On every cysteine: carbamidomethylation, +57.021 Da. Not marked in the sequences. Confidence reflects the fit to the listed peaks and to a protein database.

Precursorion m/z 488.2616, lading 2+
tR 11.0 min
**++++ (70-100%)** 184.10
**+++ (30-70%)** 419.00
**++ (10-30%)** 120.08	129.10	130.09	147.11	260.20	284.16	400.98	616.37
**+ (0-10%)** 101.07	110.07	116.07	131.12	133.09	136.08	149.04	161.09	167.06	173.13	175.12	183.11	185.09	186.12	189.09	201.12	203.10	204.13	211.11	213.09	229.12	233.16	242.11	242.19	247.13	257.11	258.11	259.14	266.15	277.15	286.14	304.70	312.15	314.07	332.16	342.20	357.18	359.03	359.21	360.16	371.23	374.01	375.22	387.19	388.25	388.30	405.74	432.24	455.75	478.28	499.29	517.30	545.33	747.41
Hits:
1. K(succ)MVEQLK - 99%
Elemental formula: C42H74N10O14S
Explained intensity: 24%
Cleavages seen: 5 of 6
Organism: Mus musculus
Observed mass: 974.509 Da
Fragment annotation: 147.11 -> y1, 260.20 -> y2, 517.30 -> y4, 616.37 -> y5, 747.41 -> y6, 360.16 -> b2, 129.10 -> y1-H2O, 130.09 -> y1-NH3, 242.19 -> y2-H2O, 371.23 -> y3-NH3, 499.29 -> y4-H2O, 201.12 -> a1, 332.16 -> a2, 101.07 -> imm(Q)

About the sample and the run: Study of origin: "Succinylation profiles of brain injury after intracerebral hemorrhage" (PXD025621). The sample was obtained from Mus musculus. Recorded for this sample: strain: C57BL/6; material: brain tissue; treatment: sham (saline injection); time: 3 days after surgery; extract: succinyllysine-enriched peptides. For digestion, trypsin was used. Which instrument and fragmentation? Q Exactive HF and HCD.